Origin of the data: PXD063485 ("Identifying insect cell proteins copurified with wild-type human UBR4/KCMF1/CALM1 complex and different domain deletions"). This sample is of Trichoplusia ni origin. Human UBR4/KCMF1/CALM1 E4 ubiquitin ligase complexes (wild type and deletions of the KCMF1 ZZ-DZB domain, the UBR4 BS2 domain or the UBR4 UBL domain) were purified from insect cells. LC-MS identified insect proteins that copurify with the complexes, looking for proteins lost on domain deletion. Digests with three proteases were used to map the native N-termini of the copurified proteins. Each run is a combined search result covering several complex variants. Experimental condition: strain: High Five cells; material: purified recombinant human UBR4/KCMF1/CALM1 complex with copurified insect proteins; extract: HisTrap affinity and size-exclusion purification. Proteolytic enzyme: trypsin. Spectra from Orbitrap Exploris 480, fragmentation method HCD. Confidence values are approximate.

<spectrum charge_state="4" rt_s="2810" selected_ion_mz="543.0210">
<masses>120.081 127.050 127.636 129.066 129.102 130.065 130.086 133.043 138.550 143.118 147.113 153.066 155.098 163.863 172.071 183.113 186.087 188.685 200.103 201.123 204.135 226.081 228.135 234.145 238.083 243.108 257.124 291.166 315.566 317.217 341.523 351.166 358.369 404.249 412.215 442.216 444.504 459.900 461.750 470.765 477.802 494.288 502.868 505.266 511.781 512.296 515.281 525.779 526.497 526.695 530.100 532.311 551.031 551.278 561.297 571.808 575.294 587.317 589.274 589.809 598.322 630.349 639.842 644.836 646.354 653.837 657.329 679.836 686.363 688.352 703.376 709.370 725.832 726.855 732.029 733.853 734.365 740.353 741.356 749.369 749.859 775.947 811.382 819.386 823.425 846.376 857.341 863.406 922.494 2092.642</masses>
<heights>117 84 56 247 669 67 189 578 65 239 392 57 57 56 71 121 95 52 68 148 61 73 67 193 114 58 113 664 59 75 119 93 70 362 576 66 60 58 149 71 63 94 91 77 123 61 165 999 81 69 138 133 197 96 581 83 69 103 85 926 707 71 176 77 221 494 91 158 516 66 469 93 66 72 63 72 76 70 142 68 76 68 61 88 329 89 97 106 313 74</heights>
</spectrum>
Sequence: (+57.02)-MREIVHVQAGQC(+57.02)GNQIGSK
Certainty: outside chance, 20%
Could also be: MRE(+57.02)IVHVQAGQC(+57.02)GNQIGSK - outside chance, 20%; M(+57.02)REIVHVQAGQC(+57.02)GNQIGSK - outside chance, 15%
Localization is not certain.
Fragment matches (top candidate):
b8²⁺ 525.779
b10²⁺ 589.809
y1-H2O 129.102
y3 291.166
b9²⁺ 561.297
immonium C(cam) 133.043
b6²⁺ 412.215
b5 686.363
b11²⁺ 653.837
y7 703.376
y1 147.113
y4 404.249
b6 823.425
b7 922.494
internal AG 129.066
y6 646.354
y2 234.145
y1-NH3 130.086
y5-NH3 515.281
b7²⁺ 461.750
y5 532.311
internal QAG 257.124
y8 863.406
internal GQ 186.087
y8-NH3 846.376
b14²⁺ 819.386
b15³⁺ 589.274
b11-H2O²⁺ 644.836
b12²⁺ 733.853
internal GN 172.071
internal QA 200.103
internal VQ 228.135
internal NQ 243.108